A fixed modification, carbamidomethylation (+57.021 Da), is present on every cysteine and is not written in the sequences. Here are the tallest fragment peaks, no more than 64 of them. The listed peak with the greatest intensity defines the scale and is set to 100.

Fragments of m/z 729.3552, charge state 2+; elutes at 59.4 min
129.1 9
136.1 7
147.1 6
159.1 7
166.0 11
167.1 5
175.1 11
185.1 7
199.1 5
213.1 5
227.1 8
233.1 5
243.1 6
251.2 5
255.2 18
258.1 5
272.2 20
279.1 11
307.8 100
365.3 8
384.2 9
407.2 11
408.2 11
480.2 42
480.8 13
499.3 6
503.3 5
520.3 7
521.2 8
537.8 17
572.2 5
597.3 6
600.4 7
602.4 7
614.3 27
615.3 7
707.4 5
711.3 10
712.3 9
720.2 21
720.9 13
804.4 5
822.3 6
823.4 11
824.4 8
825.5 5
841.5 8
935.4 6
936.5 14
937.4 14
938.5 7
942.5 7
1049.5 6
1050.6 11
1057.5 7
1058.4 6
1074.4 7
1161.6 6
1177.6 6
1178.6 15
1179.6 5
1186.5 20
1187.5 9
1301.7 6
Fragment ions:
- 159.1: immonium W
- 175.1: y1
- 227.1: a2
- 255.2: b2
- 272.2: y2
- 365.3: y5²⁺
- 384.2: b3
- 480.2: y7²⁺
- 499.3: b4
- 537.8: y8²⁺
- 572.2: a5
- 597.3: y4-NH3
- 600.4: b5
- 602.4: y9²⁺
- 614.3: y4
- 615.3: y4 iso1
- 711.3: y5-H2O or b6-H2O
- 720.2: precursor-H2O²⁺
- 841.5: y6-NH3
- 1057.5: y8-NH3
- 1058.4: y8-NH3 iso1
- 1074.4: y8
- 1186.5: b9
- 1187.5: b9 iso1
Match: [Formyl]-LIEDTEDWRPR
ID confidence: probable, 85%
Modified residues: formylation on the N-terminus
Chemical formula: C63H96N18O22
Mass error: +0.8 ppm
Share of listed intensity explained: 42%
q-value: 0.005
From protein: PDZ and LIM domain protein 5 (PDLIM5, Q96HC4)
Residues: 264-274
Protein's organism: Homo sapiens
Neutral mass: 1456.696 Da

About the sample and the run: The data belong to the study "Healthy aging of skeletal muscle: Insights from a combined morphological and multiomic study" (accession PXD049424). Sampled organism(s): Homo sapiens. Protease: trypsin. These are HCD spectra acquired on Orbitrap Fusion Lumos. MS2 resolution: low (0.5 m/z tolerance).